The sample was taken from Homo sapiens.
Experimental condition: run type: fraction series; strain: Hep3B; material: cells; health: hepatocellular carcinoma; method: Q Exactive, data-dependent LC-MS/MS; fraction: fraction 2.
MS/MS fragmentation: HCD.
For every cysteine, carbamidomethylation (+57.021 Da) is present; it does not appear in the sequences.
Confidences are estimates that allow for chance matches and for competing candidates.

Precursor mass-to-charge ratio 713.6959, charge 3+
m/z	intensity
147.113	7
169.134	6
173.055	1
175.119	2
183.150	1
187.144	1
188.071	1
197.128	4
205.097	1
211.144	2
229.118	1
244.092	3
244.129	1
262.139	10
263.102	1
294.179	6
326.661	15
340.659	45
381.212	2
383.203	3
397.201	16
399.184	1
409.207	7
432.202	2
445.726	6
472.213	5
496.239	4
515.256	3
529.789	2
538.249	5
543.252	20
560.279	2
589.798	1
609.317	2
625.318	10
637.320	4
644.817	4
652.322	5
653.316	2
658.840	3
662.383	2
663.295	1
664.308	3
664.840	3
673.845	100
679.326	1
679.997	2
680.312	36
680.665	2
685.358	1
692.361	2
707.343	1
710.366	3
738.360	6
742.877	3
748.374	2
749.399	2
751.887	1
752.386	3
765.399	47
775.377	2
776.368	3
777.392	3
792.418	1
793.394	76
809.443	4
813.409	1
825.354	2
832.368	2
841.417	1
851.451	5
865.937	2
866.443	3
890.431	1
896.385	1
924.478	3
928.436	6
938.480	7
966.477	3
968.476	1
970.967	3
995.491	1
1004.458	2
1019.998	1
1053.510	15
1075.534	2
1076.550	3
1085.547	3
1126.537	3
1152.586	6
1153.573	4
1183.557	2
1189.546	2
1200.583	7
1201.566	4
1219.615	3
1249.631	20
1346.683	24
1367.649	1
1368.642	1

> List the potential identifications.
- RGEEAHLPPVSDLTVEFDK (very high)

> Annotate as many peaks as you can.
y1 147.113; y2 262.139; y3 409.207; y4 538.249; y5 637.320; y6 738.360; y7 851.451; y8 966.477; y9 1053.510; y10 1152.586; y11 1249.631; y11++ 625.318; y12 1346.683; y12++ 673.845; b4 472.213; b5 543.252; b6 680.312; b6++ 340.659; b7 793.394; b7++ 397.201; b8++ 445.726; b12++ 644.817; b14++ 751.887; b16++ 865.937; y2-H2O 244.129; y12-H2O++ 664.840; b7-H2O 775.377; b7-NH3 776.368; b13-H2O++ 692.361; b14-H2O++ 742.877; b15-H2O++ 792.418; a5 515.256; a7 765.399; internal-PV-CO 169.134; internal-LP-CO 183.150; internal-PV 197.128; internal-LP 211.144; internal-DL 229.118; internal-FD 263.102; internal-PPV 294.179; internal-PPVS 381.212; internal-PVSD 399.184; internal-PPVSD 496.239; b16++ 13C 866.443

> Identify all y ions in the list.
y1, y2, y3, y4, y5, y6, y7, y8, y9, y10, y11 and y12.

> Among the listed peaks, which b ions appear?
b4, b5, b6, b7, b8, b12, b14 and b16.